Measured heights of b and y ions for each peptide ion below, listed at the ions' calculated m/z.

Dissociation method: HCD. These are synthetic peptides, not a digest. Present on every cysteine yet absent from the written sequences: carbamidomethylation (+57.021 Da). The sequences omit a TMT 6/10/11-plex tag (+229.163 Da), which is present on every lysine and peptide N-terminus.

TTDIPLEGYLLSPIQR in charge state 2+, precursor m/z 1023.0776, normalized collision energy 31
(175.12,7) y1+
(331.22,10) b1+
(432.27,5) b2+
(513.31,9) y4+
(547.29,100) b3+
(600.35,8) y5+
(660.38,52) b4+
(713.43,3) y6+
(757.43,2) b5+
(826.51,4) y7+
(870.51,4) b6+
(989.58,1) y8+
(999.56,12) b7+
(1046.60,18) y9+
(1056.58,4) b8+
(1175.64,3) y10+
(1219.64,5) b9+
(1288.73,3) y11+
(1332.72,5) b10+
(1385.78,54) y12+
(1445.81,6) b11+
(1498.86,28) y13+
(1532.84,4) b12+
(1613.89,3) y14+
(1714.94,4) y15+
(1871.04,2) b15+

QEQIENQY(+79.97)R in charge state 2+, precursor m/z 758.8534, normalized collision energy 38
(175.12,68) y1+
(358.23,82) b1+
(418.15,15) y2+
(487.27,77) b2+
(546.21,12) y3+
(615.33,100) b3+
(660.25,55) y4+
(728.41,69) b4+
(789.29,20) y5+
(857.46,60) b5+
(902.38,28) y6+
(971.50,28) b6+
(1030.44,7) y7+
(1099.56,20) b7+
(1159.48,24) y8+

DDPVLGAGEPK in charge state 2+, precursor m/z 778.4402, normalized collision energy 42
(345.20,35) b1+
(376.28,12) y1+
(460.22,100) b2+
(473.33,72) y2+
(557.28,12) b3+
(602.37,1) y3+
(656.35,12) b4+
(659.39,5) y4+
(730.43,3) y5+
(769.43,5) b5+
(787.45,6) y6+
(826.45,4) b6+
(897.49,2) b7+
(900.54,3) y7+
(954.51,2) b8+
(1083.55,2) b9+
(1096.66,2) y9+

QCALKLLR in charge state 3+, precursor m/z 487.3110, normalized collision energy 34
(175.12,100) y1+
(288.20,3) y2+
(358.23,13) b1+
(379.78,2) y4++
(401.29,3) y3+
(436.32,3) y5++
(471.84,5) y6++
(518.26,11) b2+
(530.32,78) b5++
(551.85,12) y7++
(586.86,63) b6++
(589.30,13) b3+
(643.41,44) b7++
(702.38,5) b4+
(758.54,2) y4+